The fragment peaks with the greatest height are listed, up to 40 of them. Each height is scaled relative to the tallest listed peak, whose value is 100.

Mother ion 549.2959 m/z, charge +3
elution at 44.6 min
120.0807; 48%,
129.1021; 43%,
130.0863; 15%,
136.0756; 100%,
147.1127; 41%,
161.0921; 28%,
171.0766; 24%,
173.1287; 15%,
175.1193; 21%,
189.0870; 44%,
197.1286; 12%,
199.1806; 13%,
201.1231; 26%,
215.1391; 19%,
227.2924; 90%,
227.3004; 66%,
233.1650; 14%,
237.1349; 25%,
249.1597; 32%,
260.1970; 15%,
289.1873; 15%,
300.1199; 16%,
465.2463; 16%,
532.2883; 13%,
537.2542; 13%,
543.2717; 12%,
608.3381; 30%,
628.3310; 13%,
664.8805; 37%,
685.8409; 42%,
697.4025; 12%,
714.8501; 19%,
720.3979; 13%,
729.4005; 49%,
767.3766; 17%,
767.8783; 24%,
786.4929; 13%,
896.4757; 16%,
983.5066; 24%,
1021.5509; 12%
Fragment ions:
147.1127	y1 +K
260.1970	y2 +I
608.3381	y10^2
664.8805	y11^2 +I
729.4005	y12^2 +E
189.0870	b2 +ST
129.1021	y1-18
130.0863	y1-17
720.3979	y12-18^2
171.0766	b2-18
300.1199	b3-18
161.0921	a2
Rank 1: STEIDQDTINRIIK (90%)
Formula: C69H120N20O26
Calculated monoisotopic mass: 1644.8683 Da
Share of listed intensity explained: 32%
Bond coverage: 5 of 13
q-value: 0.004
Protein match: Collagen alpha-2(VI) chain (COL6A2, P12110)
Observed mass: 1644.866 Da
Residues the ladder does not order: S1-T2, D5-I12

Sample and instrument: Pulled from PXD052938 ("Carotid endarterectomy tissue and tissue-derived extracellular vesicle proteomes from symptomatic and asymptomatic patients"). Species: Homo sapiens. Enzymatic digestion was performed using trypsin. Setup: Orbitrap Exploris 480, HCD.